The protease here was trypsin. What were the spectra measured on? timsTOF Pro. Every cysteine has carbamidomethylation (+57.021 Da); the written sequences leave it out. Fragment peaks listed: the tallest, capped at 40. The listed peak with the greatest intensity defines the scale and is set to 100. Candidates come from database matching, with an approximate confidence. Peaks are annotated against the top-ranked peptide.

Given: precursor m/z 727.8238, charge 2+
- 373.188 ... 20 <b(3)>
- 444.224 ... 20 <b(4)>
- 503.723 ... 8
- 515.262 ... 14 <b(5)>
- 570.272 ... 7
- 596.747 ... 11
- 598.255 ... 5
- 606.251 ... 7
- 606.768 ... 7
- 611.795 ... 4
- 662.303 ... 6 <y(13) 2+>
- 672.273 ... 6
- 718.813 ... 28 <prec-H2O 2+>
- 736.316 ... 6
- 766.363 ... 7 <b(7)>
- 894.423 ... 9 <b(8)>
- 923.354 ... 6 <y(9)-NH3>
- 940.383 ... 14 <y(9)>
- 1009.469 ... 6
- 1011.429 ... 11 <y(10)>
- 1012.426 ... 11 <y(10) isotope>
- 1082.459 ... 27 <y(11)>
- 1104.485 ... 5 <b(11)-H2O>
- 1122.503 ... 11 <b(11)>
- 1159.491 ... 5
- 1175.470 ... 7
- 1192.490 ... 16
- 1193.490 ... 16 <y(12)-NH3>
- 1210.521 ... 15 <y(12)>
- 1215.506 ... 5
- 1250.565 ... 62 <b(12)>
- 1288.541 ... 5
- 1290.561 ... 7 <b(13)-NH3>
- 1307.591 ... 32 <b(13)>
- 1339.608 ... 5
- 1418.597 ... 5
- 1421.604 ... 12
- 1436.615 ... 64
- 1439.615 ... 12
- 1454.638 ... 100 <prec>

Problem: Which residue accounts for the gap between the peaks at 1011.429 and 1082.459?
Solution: It works out to 71.030, which fits alanine (A) (residue mass 71.037).

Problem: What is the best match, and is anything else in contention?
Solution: MLQAANHQGGNQGE
How sure: 99%

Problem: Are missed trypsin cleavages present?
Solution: Missed sites: 0.

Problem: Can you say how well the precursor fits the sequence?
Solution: Using the theoretical m/z of 727.8257, one obtains an error of -2.6 ppm.

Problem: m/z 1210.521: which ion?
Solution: The signal at m/z 1210.521 corresponds to y(12), namely the last 12 residues (QAANHQGGNQGE), charge 1+.